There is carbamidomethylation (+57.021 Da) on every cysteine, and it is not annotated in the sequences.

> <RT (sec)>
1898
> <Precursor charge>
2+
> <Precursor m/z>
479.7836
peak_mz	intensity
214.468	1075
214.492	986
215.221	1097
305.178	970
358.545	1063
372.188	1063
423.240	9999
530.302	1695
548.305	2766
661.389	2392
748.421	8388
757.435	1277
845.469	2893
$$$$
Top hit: LPSINK[+72.0211]SK (0.75) or LPSINKSK[+72.0211] (0.15)
Protein: Nibrin (NBN, O60934)
Residues: 436-443
Protein's organism: Homo sapiens
What each peak is under the best match: 423.240: y7 2+; 548.305: y4; 661.389: y5; 748.421: y6; 845.469: y7

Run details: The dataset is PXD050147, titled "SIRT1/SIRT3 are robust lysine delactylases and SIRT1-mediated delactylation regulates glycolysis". The sample under study is from Homo sapiens. Conditions of this sample: strain: HepG2; material: cells; health: hepatoblastoma; genotype: SIRT1 knockout; extract: lysine lactylation peptide enrichment (pan anti-Kla). Digestion protease: trypsin. Measured on Q Exactive HF (HCD).